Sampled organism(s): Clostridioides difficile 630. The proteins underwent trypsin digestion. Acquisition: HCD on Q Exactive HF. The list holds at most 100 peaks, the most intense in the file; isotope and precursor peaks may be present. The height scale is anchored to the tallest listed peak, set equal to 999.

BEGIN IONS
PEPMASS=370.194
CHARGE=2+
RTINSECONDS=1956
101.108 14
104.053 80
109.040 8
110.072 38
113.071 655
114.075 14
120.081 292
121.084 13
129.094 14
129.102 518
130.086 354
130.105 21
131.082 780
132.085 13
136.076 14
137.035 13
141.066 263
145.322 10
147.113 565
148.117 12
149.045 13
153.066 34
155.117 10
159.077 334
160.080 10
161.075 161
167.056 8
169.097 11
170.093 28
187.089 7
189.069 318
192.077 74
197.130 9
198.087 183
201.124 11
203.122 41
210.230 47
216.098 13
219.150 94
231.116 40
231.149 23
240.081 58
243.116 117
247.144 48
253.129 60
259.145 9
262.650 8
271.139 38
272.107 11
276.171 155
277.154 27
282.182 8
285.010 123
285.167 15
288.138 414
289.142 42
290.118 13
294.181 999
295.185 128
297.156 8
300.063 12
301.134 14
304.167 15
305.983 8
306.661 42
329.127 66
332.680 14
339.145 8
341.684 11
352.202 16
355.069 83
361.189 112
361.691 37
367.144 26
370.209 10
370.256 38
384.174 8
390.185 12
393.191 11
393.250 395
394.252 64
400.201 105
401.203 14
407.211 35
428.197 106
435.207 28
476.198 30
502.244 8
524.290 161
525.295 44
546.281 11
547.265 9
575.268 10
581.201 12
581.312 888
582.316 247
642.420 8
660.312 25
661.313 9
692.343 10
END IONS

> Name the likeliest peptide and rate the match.
GTGMVFK
Confidence in the match: near certain

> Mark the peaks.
[(101.108, "imm. K"), (104.053, "imm. M"), (120.081, "imm. F"), (121.084, "imm. F isotope"), (129.102, "y1-H2O+"), (130.086, "y1-NH3+"), (130.105, "y1-H2O+ isotope"), (131.082, "a2+"), (132.085, "a2+ isotope"), (141.066, "b2-H2O+"), (147.113, "y1+"), (148.117, "y1+ isotope"), (159.077, "b2+"), (160.080, "b2+ isotope"), (161.075, "internal GM-CO"), (189.069, "internal GM"), (198.087, "b3-H2O+"), (203.122, "internal MV-CO"), (216.098, "b3+"), (219.150, "internal VF-CO"), (231.116, "internal MV"), (247.144, "internal VF"), (262.650, "y4++"), (272.107, "internal TGM-H2O"), (276.171, "y2-H2O+"), (277.154, "y2-NH3+"), (288.138, "internal GMV"), (289.142, "internal GMV isotope"), (290.118, "internal TGM"), (294.181, "y2+"), (295.185, "y2+ isotope"), (329.127, "b4-H2O+"), (332.680, "y6-H2O++"), (341.684, "y6++"), (361.189, "p-H2O++"), (361.691, "p-H2O++ isotope"), (393.250, "y3+"), (394.252, "y3+ isotope"), (428.197, "b5-H2O+"), (435.207, "internal GMVF"), (524.290, "y4+"), (525.295, "y4+ isotope"), (575.268, "b6-H2O+"), (581.312, "y5+"), (582.316, "y5+ isotope")]

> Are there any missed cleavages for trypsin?
No site was missed.

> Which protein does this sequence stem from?
DNA-directed RNA polymerase subunit beta' (rpoC, Q18CF3), residues 512 to 518.